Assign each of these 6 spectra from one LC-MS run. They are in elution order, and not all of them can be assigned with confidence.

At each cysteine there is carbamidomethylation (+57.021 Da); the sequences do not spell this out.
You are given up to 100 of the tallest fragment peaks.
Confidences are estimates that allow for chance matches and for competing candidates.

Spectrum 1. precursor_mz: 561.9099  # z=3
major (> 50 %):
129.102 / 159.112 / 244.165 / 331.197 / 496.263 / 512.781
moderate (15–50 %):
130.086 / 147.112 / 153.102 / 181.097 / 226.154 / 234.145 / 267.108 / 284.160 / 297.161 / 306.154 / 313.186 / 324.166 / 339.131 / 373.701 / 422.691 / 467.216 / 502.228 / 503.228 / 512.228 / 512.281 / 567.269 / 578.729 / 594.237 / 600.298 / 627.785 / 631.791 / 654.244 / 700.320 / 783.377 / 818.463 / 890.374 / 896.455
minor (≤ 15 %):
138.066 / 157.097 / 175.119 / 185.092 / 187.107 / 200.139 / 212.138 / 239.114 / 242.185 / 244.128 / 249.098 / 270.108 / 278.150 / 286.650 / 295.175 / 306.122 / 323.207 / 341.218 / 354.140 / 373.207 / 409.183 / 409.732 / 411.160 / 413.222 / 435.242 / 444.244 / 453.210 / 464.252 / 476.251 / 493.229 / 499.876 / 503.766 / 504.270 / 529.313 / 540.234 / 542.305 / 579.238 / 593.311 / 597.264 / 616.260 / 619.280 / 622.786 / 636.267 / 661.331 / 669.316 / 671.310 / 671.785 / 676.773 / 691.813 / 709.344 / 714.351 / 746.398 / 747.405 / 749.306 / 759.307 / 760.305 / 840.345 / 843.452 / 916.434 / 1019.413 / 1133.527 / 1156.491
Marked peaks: 147.11 y1 | 244.17 y2 | 411.16 y3 | 422.69 y6++ | 187.11 b2 | 324.17 b3 | 453.21 b4 | 540.23 b5 | 597.26 b6 | 129.10 y1-H2O | 130.09 y1-NH3 | 226.15 y2-H2O | 313.19 y3-H3PO4 | 157.10 y3-H3PO4++ | 476.25 y4-H3PO4 | 746.40 y6-H3PO4 | 373.70 y6-H3PO4++ | 671.79 y11-NH3++ | 306.15 b3-H2O | 627.79 b11-H2O++ | 671.31 b12-H3PO4++ | 760.31 b13-NH3++ | 159.11 a2 | 354.14 HES internal | 747.41 y6-H3PO4 M+1
Suggested sequence: SVHESGQNNRYS(+79.97)PK via the M+1 peak, 0.60; alternatively SVHESGQN(+0.98)NRY(+79.97)SPK, 0.25

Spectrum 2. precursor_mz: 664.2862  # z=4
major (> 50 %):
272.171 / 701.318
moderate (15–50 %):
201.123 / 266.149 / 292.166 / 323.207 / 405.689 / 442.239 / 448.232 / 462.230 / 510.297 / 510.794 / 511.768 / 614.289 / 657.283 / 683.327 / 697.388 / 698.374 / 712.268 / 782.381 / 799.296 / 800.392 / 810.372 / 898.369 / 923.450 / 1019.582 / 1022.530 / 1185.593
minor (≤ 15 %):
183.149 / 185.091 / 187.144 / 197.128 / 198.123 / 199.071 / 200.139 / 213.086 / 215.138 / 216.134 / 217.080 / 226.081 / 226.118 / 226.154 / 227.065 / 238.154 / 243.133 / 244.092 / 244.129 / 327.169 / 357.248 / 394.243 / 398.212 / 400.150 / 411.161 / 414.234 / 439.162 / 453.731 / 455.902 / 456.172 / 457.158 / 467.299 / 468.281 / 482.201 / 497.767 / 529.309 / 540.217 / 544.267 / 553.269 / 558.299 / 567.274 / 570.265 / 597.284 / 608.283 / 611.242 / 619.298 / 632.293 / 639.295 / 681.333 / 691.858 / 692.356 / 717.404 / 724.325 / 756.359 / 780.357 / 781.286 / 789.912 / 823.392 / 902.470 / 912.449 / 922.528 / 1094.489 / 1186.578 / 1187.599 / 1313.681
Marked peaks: 272.17 y2 | 439.16 y3 | 540.22 y4 | 712.27 y6 | 799.30 y7 | 400.15 y7++ | 898.37 y8 | 1094.49 y10 | 200.14 b2 | 553.27 b5 | 681.33 b7 | 810.37 b8 | 405.69 b8++ | 923.45 b9 | 462.23 b9++ | 1022.53 b10 | 511.77 b10++ | 442.24 y4-H3PO4 | 614.29 y6-H3PO4 | 701.32 y7-H3PO4 | 781.29 y7-H2O | 800.39 y8-H3PO4 | 780.36 b14-H3PO4++ | 782.38 a8 | 197.13 PV internal | 199.07 TD-H2O internal | 215.14 EI-CO internal | 217.08 TD internal | 226.12 VSG-H2O internal | 243.13 EI internal | 244.13 VSG internal | 411.16 TDHG internal
Suggested sequence: AKTDHGAEIVY(+79.97)KS(+79.97)PVVSGDTS(+79.97)PR, 0.70; alternatively none of these, 0.30

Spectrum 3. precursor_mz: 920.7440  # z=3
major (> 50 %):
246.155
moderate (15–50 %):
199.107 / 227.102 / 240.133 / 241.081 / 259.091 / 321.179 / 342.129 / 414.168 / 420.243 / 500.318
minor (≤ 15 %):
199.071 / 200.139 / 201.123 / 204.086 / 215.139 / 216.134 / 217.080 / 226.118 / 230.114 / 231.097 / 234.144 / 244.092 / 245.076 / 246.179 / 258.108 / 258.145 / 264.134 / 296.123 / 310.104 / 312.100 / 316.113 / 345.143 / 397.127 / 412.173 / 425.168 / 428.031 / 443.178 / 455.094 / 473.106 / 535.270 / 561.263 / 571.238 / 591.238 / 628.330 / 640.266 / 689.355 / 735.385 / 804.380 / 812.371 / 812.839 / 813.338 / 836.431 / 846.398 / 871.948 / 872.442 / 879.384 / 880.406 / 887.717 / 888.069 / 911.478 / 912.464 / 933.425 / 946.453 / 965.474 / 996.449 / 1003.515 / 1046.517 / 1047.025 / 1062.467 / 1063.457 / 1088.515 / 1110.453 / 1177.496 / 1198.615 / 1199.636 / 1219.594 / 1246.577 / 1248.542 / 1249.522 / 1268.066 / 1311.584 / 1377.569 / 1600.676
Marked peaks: 234.14 y2 | 321.18 y3 | 420.24 y4 | 535.27 y5 | 735.39 y7 | 836.43 y8 | 965.47 y9 | 227.10 b2 | 342.13 b3 | 443.18 b4 | 571.24 b5 | 216.13 y2-H2O | 846.40 y16-H3PO4++ | 946.45 y18-H3PO4++ | 1046.52 y20-H3PO4++ | 425.17 b4-H2O | 199.11 a2 | 1047.03 y20-H3PO4++ M+1
Suggested sequence: PEDTQSLSLSEES(+79.97)PSKETSLDVSSK, 0.60; alternatively PEDTQSLSLSEESPS(+79.97)KETSLDVSSK, 0.25; alternatively PEDTQSLSLS(+79.97)EESPSKETSLDVSSK, 0.10
The peaks do not settle the modification site.

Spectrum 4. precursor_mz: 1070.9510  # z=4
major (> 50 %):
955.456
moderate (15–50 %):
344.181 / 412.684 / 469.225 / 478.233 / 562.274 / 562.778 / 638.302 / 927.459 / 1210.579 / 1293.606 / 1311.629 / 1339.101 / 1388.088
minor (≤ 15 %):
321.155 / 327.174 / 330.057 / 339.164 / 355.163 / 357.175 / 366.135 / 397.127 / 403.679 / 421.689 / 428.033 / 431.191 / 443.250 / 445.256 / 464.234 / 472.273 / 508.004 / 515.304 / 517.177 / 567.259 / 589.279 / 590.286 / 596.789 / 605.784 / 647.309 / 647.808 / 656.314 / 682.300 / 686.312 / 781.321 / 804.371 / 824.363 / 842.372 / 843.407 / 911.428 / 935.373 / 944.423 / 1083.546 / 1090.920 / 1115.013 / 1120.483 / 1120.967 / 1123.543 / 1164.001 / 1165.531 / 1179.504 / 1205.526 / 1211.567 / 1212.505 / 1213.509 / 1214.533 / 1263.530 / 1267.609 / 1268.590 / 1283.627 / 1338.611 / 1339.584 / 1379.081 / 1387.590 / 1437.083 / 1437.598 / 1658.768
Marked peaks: 515.30 y4 | 682.30 y5 | 567.26 b5 | 842.37 b8 | 421.69 b8++ | 955.46 b9 | 478.23 b9++ | 1123.54 b11 | 562.27 b11++ | 1210.58 b12 | 605.78 b12++ | 1311.63 b13 | 656.31 b13++ | 1658.77 b16 | 824.36 b8-H2O | 412.68 b8-H2O++ | 469.23 b9-H2O++ | 596.79 b12-H2O++ | 1293.61 b13-H2O | 647.31 b13-H2O++ | 647.81 b13-NH3++ | 927.46 a9 | 1283.63 a13 | 357.18 PAST internal | 562.78 b11++ M+1
Suggested sequence: SRGEHSSTLPASTPSYTS(+79.97)GTS(+79.97)PTSLSSLEEDSDSS(+79.97)PSRR, 0.20; alternatively SRGEHSSTLPASTPSYT(+79.97)SGTS(+79.97)PTSLSSLEEDSDSS(+79.97)PSRR, 0.10; alternatively SRGEHSSTLPASTPSYTS(+79.97)GTSPTSLS(+79.97)SLEEDSDSS(+79.97)PSRR, 0.05; alternatively SRGEHSSTLPASTPSYTS(+79.97)GTSPTS(+79.97)LSSLEEDSDSS(+79.97)PSRR, 0.05; alternatively none of these, 0.60
The peaks do not settle the modification site.

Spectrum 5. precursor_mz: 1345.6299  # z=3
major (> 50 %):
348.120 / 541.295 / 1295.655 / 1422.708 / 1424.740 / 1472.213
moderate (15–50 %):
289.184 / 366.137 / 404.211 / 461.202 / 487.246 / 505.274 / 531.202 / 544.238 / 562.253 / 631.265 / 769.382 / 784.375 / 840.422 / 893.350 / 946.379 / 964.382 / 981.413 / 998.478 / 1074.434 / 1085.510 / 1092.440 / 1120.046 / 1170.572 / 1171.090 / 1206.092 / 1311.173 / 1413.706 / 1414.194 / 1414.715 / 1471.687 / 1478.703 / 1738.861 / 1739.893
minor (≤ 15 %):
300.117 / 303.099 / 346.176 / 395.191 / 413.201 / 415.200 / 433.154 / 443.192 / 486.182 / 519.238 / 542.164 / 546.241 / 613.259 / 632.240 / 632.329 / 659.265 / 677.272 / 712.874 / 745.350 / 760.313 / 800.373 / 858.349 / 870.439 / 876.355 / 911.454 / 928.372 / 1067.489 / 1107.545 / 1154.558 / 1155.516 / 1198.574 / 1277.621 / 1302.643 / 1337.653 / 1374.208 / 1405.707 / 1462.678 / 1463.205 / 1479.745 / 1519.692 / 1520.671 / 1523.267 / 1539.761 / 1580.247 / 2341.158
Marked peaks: 289.18 y3 | 404.21 y4 | 519.24 y5 | 632.33 y6 | 769.38 y7 | 840.42 y8 | 911.45 y9 | 998.48 y10 | 1085.51 y11 | 1198.57 y12 | 1295.66 y13 | 1738.86 y17 | 1120.05 y22++ | 1170.57 y23++ | 1206.09 y24++ | 1311.17 y26++ | 1471.69 y29++ | 348.12 b3 | 461.20 b4 | 562.25 b5 | 893.35 b8 | 964.38 b9 | 1092.44 b10 | 1067.49 y11-H2O | 1277.62 y13-H2O | 1405.71 y14-H2O | 1302.64 y26-NH3++ | 1374.21 y28-H3PO4++ | 1414.19 y28-H2O++ | 1422.71 y29-H3PO4++ | 1462.68 y29-H2O++ | 1463.21 y29-NH3++ | 443.19 b4-H2O | 544.24 b5-H2O | 631.27 b6-H2O | 760.31 b7-H2O | 946.38 b9-H2O | 1074.43 b10-H2O | 346.18 MLT internal | 433.15 TSED internal | 541.30 PLATGT internal
Suggested sequence: SEMLTSEDAQPGS(+79.97)PLATGTDQVSLDKPLSSAAHLDDAAK via the M+1 peak, 0.99
Modifications: phosphorylation on S13
Formula: C165H270N45O68PS
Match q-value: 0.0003
Order not shown by the fragments: S1-M3, S6-D8, P11-S13, P14-L15, G18-V22, S23-K26, A37-K39

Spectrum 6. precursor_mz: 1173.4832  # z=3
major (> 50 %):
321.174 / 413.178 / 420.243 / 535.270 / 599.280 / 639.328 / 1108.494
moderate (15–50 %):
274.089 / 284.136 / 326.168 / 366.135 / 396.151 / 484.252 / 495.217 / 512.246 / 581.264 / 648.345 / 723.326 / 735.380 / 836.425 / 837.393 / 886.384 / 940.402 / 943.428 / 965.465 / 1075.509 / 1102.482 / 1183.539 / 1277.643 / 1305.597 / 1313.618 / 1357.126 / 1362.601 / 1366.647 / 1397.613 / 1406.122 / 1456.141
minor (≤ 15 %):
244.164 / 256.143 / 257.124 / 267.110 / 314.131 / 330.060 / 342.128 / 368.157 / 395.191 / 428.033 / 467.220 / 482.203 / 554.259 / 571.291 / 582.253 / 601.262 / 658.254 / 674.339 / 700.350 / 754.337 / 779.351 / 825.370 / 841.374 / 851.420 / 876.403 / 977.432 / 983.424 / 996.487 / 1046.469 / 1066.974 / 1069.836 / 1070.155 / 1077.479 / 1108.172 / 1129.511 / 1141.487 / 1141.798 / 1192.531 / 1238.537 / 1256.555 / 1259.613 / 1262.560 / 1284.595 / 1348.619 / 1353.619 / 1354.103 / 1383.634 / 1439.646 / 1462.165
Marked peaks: 321.17 y3 | 420.24 y4 | 535.27 y5 | 648.35 y6 | 735.38 y7 | 836.43 y8 | 965.47 y9 | 1277.64 y12 | 639.33 y12++ | 284.14 b2 | 413.18 b3 | 512.25 b4 | 599.28 b5 | 825.37 b7 | 940.40 b8 | 1256.56 b11 | 1259.61 y12-H2O | 886.38 y16-H3PO4++ | 581.26 b5-H2O | 1238.54 b11-H2O | 256.14 a2 | 484.25 a4 | 314.13 SPE internal | 326.17 PEV internal | 342.13 PED internal
Suggested sequence: WPEVSPEDTQSLS(+79.97)LS(+79.97)EES(+79.97)PSKETSLDVSSK, 0.35; alternatively WPEVSPEDTQS(+79.97)LSLS(+79.97)EES(+79.97)PSKETSLDVSSK, 0.30; alternatively WPEVSPEDT(+79.97)QSLSLS(+79.97)EES(+79.97)PSKETSLDVSSK, 0.10; alternatively WPEVSPEDTQS(+79.97)LS(+79.97)LSEES(+79.97)PSKETSLDVSSK, 0.05
The peaks do not settle the modification site.

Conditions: Organisms in this study: Macaca mulatta and Rattus norvegicus. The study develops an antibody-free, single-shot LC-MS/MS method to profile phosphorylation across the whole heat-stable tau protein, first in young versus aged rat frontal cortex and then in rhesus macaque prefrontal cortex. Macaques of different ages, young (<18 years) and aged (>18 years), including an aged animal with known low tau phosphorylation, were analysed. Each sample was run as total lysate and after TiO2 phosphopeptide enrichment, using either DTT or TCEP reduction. Protein cleavage by trypsin. The instrument was Q Exactive.